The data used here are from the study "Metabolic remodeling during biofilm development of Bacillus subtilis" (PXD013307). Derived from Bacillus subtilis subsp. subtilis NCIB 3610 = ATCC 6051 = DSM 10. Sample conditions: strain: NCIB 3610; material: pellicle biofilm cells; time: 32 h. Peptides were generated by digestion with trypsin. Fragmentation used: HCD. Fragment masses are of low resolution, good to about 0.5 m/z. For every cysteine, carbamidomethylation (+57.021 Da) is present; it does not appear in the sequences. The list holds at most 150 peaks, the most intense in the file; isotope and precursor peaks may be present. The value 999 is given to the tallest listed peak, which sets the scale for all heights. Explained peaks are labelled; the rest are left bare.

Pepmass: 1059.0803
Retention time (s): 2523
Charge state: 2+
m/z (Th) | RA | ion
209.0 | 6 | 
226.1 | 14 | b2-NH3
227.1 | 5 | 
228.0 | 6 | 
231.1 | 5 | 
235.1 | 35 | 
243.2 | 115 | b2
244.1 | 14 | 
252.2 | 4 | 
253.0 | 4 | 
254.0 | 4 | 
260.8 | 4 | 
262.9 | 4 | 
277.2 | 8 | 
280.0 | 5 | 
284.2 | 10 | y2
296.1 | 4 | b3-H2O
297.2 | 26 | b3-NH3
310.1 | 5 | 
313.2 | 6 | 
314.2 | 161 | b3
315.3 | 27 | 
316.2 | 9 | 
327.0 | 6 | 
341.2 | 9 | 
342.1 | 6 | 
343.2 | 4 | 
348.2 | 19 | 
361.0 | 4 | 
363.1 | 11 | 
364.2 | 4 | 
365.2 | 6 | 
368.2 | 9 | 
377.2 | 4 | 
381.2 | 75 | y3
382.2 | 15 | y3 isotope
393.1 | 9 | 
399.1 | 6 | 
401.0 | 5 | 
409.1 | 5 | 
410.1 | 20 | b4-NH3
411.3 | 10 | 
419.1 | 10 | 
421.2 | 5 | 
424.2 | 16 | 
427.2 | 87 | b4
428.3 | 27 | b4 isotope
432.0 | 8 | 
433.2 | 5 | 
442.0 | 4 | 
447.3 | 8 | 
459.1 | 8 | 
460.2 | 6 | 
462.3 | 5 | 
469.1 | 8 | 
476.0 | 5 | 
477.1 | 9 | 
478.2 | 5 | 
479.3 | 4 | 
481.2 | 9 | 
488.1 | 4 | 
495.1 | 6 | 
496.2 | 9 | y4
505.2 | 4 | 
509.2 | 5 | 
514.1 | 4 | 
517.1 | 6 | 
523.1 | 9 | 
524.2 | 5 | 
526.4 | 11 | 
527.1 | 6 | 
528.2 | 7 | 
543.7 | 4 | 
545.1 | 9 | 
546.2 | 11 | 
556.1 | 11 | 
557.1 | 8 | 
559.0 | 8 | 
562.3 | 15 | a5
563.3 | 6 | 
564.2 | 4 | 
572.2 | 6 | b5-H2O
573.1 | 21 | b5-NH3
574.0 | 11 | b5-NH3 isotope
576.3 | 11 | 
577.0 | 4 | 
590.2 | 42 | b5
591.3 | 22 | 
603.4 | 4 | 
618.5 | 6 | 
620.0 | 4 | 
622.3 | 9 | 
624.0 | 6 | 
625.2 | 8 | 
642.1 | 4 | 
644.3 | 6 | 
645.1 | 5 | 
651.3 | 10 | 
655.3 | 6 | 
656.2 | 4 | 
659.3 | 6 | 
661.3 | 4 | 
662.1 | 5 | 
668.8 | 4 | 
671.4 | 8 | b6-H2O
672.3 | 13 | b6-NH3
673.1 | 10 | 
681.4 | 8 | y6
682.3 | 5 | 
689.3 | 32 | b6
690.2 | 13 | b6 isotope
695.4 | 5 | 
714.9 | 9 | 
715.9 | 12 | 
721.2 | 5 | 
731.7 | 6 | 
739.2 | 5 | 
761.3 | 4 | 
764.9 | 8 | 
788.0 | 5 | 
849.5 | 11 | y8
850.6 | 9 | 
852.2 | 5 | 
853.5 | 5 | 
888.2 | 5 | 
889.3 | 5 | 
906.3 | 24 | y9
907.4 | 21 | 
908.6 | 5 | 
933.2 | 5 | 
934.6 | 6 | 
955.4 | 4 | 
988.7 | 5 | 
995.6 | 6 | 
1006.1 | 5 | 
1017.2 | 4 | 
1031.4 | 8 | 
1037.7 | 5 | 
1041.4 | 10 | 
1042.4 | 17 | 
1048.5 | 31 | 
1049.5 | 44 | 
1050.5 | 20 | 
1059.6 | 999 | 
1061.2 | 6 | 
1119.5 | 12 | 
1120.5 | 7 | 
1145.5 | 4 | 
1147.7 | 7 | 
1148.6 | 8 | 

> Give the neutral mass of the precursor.
Mass (neutral) 2116.146 Da, computed as (m/z − 1.00728) × 2.

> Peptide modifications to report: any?
None to report.

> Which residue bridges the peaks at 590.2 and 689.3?
Measured gap 99.1 versus residue mass 99.1: a match to valine (V).

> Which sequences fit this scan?
NQALYVPVLNVGPAGKDPHK
Estimated probability: 99%
Competing matches: n/a